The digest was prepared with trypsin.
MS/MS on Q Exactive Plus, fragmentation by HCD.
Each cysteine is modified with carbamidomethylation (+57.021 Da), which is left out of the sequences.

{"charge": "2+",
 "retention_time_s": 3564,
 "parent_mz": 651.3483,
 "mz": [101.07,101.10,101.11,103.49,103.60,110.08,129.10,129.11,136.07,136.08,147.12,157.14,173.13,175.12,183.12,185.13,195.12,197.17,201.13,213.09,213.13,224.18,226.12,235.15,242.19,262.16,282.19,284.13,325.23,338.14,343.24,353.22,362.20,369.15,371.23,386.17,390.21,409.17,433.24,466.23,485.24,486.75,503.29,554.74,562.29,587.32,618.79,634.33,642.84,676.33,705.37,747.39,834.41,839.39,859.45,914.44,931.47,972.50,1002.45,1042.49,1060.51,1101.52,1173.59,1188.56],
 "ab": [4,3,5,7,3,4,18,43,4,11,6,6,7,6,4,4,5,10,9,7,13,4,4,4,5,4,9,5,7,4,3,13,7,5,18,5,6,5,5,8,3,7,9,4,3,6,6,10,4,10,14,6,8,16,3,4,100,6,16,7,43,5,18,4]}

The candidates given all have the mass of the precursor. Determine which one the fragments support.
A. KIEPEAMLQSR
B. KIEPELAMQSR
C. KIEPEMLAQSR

A fits best.

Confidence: 0.99
Peak labels:
* 931.47 = y(8)
* 1060.51 = y(9)
* 371.23 = b(3)
* 1173.59 = y(10)
* 705.37 = y(6)
* 353.22 = b(3)-H2O
* 634.33 = y(5)
* 503.29 = y(4)
* 466.23 = y(8)^2+
* 834.41 = y(7)
* 1042.49 = y(9)-H2O
* 390.21 = y(3)
* 914.44 = y(8)-NH3
Another precursor seems to contribute: ISVYYNEATGGK, charge 2, m/z 651.32; its peaks: y(4) 362.20, y(5) 433.24, y(6) 562.29, y(7) 676.33, y(8) 839.39, y(9) 1002.45, y(10) 1101.52, y(11) 1188.56